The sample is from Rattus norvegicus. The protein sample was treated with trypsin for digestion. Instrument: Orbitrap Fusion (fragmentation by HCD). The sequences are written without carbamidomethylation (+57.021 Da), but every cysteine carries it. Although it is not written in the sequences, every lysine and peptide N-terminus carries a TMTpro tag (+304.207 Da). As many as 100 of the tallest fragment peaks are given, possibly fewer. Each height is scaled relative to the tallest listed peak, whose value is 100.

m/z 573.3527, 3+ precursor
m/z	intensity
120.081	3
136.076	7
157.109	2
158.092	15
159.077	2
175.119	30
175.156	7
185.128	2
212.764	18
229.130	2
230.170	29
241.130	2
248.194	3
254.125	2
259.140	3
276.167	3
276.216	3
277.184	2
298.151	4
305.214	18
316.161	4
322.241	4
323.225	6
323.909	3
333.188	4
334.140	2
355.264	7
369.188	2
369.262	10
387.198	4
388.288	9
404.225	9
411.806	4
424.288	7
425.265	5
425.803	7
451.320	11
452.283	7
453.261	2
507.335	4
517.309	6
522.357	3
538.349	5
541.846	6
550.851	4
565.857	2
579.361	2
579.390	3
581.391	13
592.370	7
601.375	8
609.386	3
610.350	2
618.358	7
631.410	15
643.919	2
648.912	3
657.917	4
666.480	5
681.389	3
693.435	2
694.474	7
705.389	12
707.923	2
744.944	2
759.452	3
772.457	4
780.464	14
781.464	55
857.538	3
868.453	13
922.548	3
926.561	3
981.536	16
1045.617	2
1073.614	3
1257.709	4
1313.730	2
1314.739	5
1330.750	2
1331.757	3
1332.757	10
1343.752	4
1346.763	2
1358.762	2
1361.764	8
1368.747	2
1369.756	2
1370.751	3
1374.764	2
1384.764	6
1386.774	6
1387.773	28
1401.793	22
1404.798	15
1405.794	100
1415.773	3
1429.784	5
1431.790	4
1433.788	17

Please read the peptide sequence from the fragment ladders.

The precursor m/z of 573.3527 at charge 3+ translates to a neutral mass of 1717.036 Da.

From a start of water plus a proton (19.018), the y ions read from the C-terminal end:
y1 175.119: +156.101 = R
y2 276.167: +101.048 = T
y3 333.188: +57.021 = G
y4 404.225: +71.037 = A
y5 517.309: +113.084 = L/I
y6 618.358: +101.049 = T
y7 705.389: +87.031 = S
y8 868.453: +163.064 = Y
y9 981.536: +113.083 = L/I
Taking the last y ion from MH+ leaves 736.51 = K(+304.21) with the terminal +304.21

The matched peptide reads KIYSTLAGTR and has a calculated mass of 1717.038 Da. The ladders do not distinguish L from I.

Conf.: 99%
Assigned peaks: 136.076 (imm. Y) | 157.109 (y1-H2O) | 158.092 (y1-NH3) | 175.119 (y1) | 259.140 (y2-NH3) | 276.167 (y2) | 305.214 (whole tag) | 316.161 (y3-NH3) | 333.188 (y3) | 369.262 (b1++) | 387.198 (y4-NH3) | 404.225 (y4) | 425.803 (b2++) | 507.335 (b3++) | 517.309 (y5) | 541.846 (b4-H2O++) | 550.851 (b4++) | 592.370 (b5-H2O++) | 601.375 (b5++) | 618.358 (y6) | 648.912 (b6-H2O++) | 657.917 (b6++) | 693.435 (b7++) | 705.389 (y7) | 868.453 (y8) | 981.536 (y9)